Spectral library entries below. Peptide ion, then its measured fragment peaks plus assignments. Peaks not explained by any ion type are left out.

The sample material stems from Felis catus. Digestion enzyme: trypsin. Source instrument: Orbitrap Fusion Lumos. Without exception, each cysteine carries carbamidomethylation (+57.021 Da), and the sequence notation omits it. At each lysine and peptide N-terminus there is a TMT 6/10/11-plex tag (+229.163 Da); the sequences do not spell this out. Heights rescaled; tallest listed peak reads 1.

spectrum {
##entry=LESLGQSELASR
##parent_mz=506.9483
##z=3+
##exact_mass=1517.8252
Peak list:
mass=175.118, height=0.345 [y1+]
mass=230.169, height=1.000 [cleaved tag]
mass=343.254, height=0.240 [b1+]
mass=446.272, height=0.202 [y4+]
mass=472.296, height=0.688 [b2+]
mass=541.316, height=0.212 [b3-H2O+]
mass=559.327, height=0.458 [b3+]
mass=662.346, height=0.422 [y6+]
mass=672.412, height=0.357 [b4+]
mass=729.431, height=0.269 [b5+]
}
How sure: very strong

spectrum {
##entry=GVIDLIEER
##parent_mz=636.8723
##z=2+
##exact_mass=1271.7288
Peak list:
mass=158.092, height=0.077 [y1-NH3+]
mass=175.118, height=0.456 [y1+]
mass=230.169, height=0.477 [cleaved tag]
mass=287.190, height=0.109 [b1+]
mass=304.161, height=0.580 [y2+]
mass=358.264, height=0.154 [a2+]
mass=386.259, height=0.290 [b2+]
mass=499.342, height=0.134 [b3+]
mass=614.369, height=1.000 [b4+]
mass=659.370, height=0.659 [y5+]
mass=727.453, height=0.615 [b5+]
mass=774.394, height=0.118 [y6+]
mass=840.536, height=0.348 [b6+]
mass=887.479, height=0.118 [y7+]
mass=969.576, height=0.356 [b7+]
mass=986.550, height=0.063 [y8+]
mass=1098.615, height=0.148 [b8+]
}
How sure: very strong

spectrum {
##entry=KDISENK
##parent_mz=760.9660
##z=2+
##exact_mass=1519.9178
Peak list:
mass=230.169, height=1.000 [cleaved tag]
mass=376.275, height=0.201 [y1+]
mass=490.316, height=0.291 [y2+]
mass=587.425, height=0.148 [b1+]
mass=619.358, height=0.089 [y3+]
mass=702.452, height=0.691 [b2+]
mass=706.390, height=0.188 [y4+]
mass=751.961, height=0.171 [p-H2O++]
mass=752.448, height=0.172 [p-NH3++]
mass=819.474, height=0.547 [y5+]
mass=934.497, height=0.197 [y6+]
mass=1031.606, height=0.194 [b5+]
mass=1145.649, height=0.169 [b6+]
}
How sure: very strong

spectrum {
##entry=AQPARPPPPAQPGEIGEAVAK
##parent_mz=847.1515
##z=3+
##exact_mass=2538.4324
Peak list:
mass=226.118, height=0.347 [int QP]
mass=230.169, height=0.619 [cleaved tag]
mass=301.206, height=0.355 [b1+]
mass=376.274, height=0.633 [y1+]
mass=429.265, height=0.412 [b2+]
mass=447.311, height=0.496 [y2+]
mass=546.381, height=0.324 [y3+]
mass=617.415, height=0.332 [y4+]
mass=670.884, height=1.000 [b11++]
mass=736.428, height=0.241 [b5-NH3+]
mass=747.918, height=0.247 [b13++]
mass=753.454, height=0.220 [b5+]
mass=803.480, height=0.619 [y6+]
mass=812.442, height=0.754 [b14++]
mass=841.141, height=0.211 [p-H2O+++]
mass=841.475, height=0.359 [p-NH3+++]
mass=916.564, height=0.282 [y7+]
mass=962.015, height=0.320 [b17++]
mass=997.533, height=0.247 [b18++]
mass=1047.065, height=0.285 [b19++]
mass=1056.088, height=0.305 [y19++]
mass=1199.680, height=0.430 [y10+]
mass=1312.758, height=0.257 [a11+]
mass=1340.755, height=0.337 [b11+]
}
How sure: very strong

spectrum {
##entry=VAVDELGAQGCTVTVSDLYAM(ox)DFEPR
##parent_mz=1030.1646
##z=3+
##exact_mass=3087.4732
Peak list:
mass=175.118, height=0.173 [y1+]
mass=230.169, height=0.326 [cleaved tag]
mass=255.144, height=0.185 [y2-NH3+]
mass=272.171, height=1.000 [y2+]
mass=400.274, height=0.161 [b2+]
mass=499.347, height=0.145 [b3+]
mass=548.280, height=0.135 [y4+]
mass=614.371, height=0.363 [b4+]
mass=663.303, height=0.193 [y5+]
mass=743.412, height=0.736 [b5+]
mass=817.384, height=0.214 [y7-CH4SO+]
mass=856.494, height=0.728 [b6+]
mass=913.518, height=0.634 [b7+]
mass=980.450, height=0.140 [y8-CH4SO+]
mass=984.555, height=0.672 [b8+]
mass=1044.446, height=0.207 [y8+]
mass=1093.530, height=0.243 [y9-CH4SO+]
mass=1112.611, height=0.305 [b9+]
mass=1169.636, height=0.282 [b10+]
mass=1295.588, height=0.381 [y23++]
}
How sure: very strong